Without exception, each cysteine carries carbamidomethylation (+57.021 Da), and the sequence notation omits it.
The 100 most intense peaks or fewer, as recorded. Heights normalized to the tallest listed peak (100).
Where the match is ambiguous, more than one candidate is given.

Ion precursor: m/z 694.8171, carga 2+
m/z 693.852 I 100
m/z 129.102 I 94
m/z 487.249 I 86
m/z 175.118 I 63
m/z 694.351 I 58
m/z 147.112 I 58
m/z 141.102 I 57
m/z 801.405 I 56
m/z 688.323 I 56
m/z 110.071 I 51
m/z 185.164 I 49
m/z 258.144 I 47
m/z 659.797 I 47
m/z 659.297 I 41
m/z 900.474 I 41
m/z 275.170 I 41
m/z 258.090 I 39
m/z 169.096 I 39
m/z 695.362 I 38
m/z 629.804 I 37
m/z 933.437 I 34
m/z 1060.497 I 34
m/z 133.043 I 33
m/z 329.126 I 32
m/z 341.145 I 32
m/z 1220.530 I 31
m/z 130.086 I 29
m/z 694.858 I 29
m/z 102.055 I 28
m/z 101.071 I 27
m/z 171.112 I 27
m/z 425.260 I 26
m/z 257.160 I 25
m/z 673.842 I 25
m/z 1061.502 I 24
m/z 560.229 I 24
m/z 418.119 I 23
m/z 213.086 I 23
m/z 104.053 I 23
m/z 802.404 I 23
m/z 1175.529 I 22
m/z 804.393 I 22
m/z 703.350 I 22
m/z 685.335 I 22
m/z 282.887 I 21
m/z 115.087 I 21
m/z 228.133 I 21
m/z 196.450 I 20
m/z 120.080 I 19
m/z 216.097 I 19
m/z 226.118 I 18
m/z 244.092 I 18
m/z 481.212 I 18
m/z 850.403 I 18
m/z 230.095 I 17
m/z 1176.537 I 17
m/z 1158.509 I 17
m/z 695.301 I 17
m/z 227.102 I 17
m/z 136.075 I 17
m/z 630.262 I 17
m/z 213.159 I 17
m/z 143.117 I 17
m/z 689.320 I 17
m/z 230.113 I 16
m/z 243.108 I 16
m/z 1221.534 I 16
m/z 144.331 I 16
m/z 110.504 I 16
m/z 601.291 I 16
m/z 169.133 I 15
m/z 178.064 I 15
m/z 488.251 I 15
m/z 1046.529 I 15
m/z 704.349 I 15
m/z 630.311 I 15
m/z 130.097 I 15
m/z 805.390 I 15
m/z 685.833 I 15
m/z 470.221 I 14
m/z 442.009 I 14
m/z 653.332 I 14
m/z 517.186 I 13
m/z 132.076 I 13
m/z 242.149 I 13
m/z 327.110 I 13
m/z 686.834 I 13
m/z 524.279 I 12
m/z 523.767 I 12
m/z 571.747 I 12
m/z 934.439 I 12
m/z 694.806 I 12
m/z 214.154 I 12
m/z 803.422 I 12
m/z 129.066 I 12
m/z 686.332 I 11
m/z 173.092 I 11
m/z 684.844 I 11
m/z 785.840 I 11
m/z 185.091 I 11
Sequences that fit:
1) APCCVLSNPDQK, probability 99%
Elemental formula: C56H93N17O20S2 | Monoisotopic mass: 1387.6224 Da | Cleavages seen: 10 of 11 | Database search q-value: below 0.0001 | Measured neutral mass: 1387.620 Da | Residues whose order the peaks leave open: P9-D10
Assignments:
147.112,y1+
275.170,y2+
487.249,y4+
601.291,y5+
688.323,y6+
801.405,y7+
900.474,y8+
1060.497,y9+
1220.530,y10+
659.297,y11++
169.096,b2+
329.126,b3+
129.102,y1-H2O+
130.086,y1-NH3+
257.160,y2-H2O+
258.144,y2-NH3+
470.221,y4-NH3+
141.102,a2+
341.145,internal-PDQ
418.119,internal-PCC
517.186,internal-PCCV
101.071,imm Q
133.043,imm C(cam)
488.251,y4+ M+1
659.797,y11++ M+1
689.320,y6+ M+1
802.404,y7+ M+1
1061.502,y9+ M+1
1221.534,y10+ M+1

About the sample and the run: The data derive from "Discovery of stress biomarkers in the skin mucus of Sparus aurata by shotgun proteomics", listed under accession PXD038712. The biological source of the sample is Sparus aurata. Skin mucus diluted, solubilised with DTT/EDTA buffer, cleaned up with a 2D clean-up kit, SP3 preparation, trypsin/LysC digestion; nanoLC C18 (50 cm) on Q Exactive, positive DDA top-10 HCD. Recorded for this sample: material: skin mucus; treatment: hypoxia. enzyme=trypsin. Instrument of acquisition: Q Exactive.